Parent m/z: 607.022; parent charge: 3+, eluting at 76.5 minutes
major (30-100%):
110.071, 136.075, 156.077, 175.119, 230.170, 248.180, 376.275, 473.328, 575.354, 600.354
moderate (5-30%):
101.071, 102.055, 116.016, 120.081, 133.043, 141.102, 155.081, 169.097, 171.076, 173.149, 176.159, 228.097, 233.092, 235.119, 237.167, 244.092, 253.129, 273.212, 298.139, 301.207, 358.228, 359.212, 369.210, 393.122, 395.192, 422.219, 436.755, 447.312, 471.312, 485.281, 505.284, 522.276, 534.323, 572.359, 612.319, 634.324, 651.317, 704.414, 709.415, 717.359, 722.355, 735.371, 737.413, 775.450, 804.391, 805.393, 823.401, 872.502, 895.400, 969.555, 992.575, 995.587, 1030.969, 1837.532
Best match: [TMT6plex]-AGLEHLPPAEQAK[TMT6plex]
Confidence: firm
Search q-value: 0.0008 | Protein match: Serine/Arginine-related protein 53 (Rsrc1, Q9DBU6)
Peak labels: imm(Q) 101.071, imm(E) 102.055, imm(H) 110.071, cleaved tag 230.170, a1 273.212, internal PAE 298.139, b1 301.207, b2 358.228, b5++ 369.210, y1 376.275, internal PPAE 395.192, y6++ 436.755, y2 447.312, b3 471.312, y7++ 485.281, a4 572.359, b4 600.354, y4 704.414, a5 709.415, b5 737.413, y5 775.450, y6 872.502, y7 969.555

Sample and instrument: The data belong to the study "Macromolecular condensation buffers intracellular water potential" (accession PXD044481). The sample was prepared from Mus musculus. Lysis in urea, Lys-C/trypsin digestion, TMT10plex labelling, pooled, basic pH reverse-phase fractionation into 18 fractions, nanoLC-MS/MS on Q Exactive Plus, data-dependent acquisition. Conditions of this sample: material: primary lung fibroblasts; tmt channels: control, hypoosmotic, hyperosmotic, low temperature, high temperature (duplicates) mixed in one run. The proteins were cleaved with trypsin. Fragment ions were generated by HCD.